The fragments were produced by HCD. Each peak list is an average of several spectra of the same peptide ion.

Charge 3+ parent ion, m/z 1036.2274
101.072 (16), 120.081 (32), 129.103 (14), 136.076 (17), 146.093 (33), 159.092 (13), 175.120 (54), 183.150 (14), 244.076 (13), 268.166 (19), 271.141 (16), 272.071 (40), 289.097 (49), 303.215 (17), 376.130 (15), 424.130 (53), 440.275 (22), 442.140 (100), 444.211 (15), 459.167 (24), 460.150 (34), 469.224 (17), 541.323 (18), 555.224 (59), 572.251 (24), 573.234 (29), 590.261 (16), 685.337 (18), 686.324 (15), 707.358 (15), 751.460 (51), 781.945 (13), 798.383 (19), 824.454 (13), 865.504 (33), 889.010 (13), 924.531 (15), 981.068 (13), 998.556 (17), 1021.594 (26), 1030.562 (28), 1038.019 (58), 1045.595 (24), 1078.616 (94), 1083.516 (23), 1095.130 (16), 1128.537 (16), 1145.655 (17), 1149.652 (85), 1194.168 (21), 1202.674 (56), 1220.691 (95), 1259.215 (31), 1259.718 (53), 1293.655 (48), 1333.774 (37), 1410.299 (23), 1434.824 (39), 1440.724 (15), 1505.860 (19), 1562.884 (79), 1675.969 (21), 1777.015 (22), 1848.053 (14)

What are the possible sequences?
1. QC(cam)STLINTVELATLGATLAAGGVNPLTHKR [99%]

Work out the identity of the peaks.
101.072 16 a1
120.081 32 none
129.103 14 none
136.076 17 none
146.093 33 none
159.092 13 none
175.120 54 y1
183.150 14 none
244.076 13 none
268.166 19 none
271.141 16 int GVN
272.071 40 b2-NH3
289.097 49 b2
303.215 17 y2
376.130 15 b3
424.130 53 none
440.275 22 y3
442.140 100 none
444.211 15 int NTVE
459.167 24 b4-H2O
460.150 34 b4-NH3
469.224 17 none
541.323 18 y4
555.224 59 none
572.251 24 b5-H2O
573.234 29 b5-NH3
590.261 16 b5
685.337 18 b6-H2O
686.324 15 b6-NH3
707.358 15 none
751.460 51 y6
781.945 13 y16²⁺
798.383 19 none
824.454 13 none
865.504 33 y7
889.010 13 y18²⁺
924.531 15 y19²⁺
981.068 13 y20²⁺
998.556 17 none
1021.594 26 y9
1030.562 28 precursor-NH3³⁺
1038.019 58 none
1045.595 24 y21²⁺
1078.616 94 y10
1083.516 23 none
1095.130 16 y22²⁺
1128.537 16 b10-H2O
1145.655 17 y23²⁺
1149.652 85 y11
1194.168 21 y24-NH3²⁺
1202.674 56 y24²⁺
1220.691 95 y12
1259.215 31 y25²⁺
1259.718 53 y25²⁺ M+1
1293.655 48 none
1333.774 37 y13
1410.299 23 none
1434.824 39 y14
1440.724 15 none
1505.860 19 y15
1562.884 79 y16
1675.969 21 y17
1777.015 22 y18
1848.053 14 y19

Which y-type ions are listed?
y1, y2, y3, y4, y6, y7, y9, y10, y11, y12, y13, y14, y15, y16, y17, y18, y19, y20, y21, y22, y23, y24 and y25.

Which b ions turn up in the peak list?
b2, b3 and b5.

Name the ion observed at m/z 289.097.
The ion observed at m/z 289.097 is b2. It represents the first 2 residues (QC), charge 1+.